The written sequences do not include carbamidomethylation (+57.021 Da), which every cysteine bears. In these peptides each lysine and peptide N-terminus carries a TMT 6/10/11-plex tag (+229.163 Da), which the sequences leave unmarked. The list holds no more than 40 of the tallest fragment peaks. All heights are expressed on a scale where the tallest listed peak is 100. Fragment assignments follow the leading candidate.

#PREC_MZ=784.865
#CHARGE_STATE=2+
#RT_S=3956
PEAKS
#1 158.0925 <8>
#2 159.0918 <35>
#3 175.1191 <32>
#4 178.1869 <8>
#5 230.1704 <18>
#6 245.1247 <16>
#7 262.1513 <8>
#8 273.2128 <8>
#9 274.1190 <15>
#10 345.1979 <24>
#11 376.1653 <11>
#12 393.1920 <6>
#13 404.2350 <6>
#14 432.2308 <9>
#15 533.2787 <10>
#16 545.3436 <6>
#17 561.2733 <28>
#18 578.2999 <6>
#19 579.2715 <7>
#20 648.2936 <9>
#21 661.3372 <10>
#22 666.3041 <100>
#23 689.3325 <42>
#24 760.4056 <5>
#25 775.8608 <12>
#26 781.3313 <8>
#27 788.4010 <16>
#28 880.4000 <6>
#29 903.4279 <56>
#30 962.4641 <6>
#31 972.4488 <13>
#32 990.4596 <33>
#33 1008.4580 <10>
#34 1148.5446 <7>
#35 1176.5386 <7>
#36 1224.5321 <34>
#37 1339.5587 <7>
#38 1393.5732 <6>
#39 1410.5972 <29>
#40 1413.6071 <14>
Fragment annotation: y1 +R 175.1191, y2 +S 262.1513, y3 +M 393.1920, y4 +W 579.2715, y5 +S 666.3041, y6 +D 781.3313, y7 +V 880.4000, y8 +Q 1008.4580, y10 +SE 1224.5321, b1 +D 345.1979, b2 +S 432.2308, b3 +E 561.2733, b4 +Q 689.3325, b5 +V 788.4010, b6 +D 903.4279, b7 +S 990.4596, b8 +W 1176.5386, y1-NH3 158.0925, y2-NH3 245.1247, y3-NH3 376.1653, y5-H2O 648.2936, b7-H2O 972.4488, a2 404.2350, a3 533.2787, a4 661.3372, a5 760.4056, a7 962.4641, a8 1148.5446, precursor-H2O++ 775.8608, SW internal 274.1190, imm. W 159.0918, cleaved tag 230.1704
Candidate: DSEQVDSWMSR
Assignment confidence: secure, 99%
Modified residues: only the fixed ones
Molecular formula: C62[13C]4H102N17[15N]O24S
Intensity explained: 88%
Bond coverage: 10 of 10
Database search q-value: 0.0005
Source protein: Spectrin alpha chain, erythrocytic 1 (SPTA1, P02549)
Position in protein: 484-494
Observed mass: 1567.715 Da
Stretches of unproven order: none

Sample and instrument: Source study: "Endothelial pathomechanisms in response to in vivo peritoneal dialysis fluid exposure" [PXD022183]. The sample derives from Homo sapiens. Digestion enzyme: trypsin. Peptides were fragmented with HCD and the spectra were recorded on Q Exactive.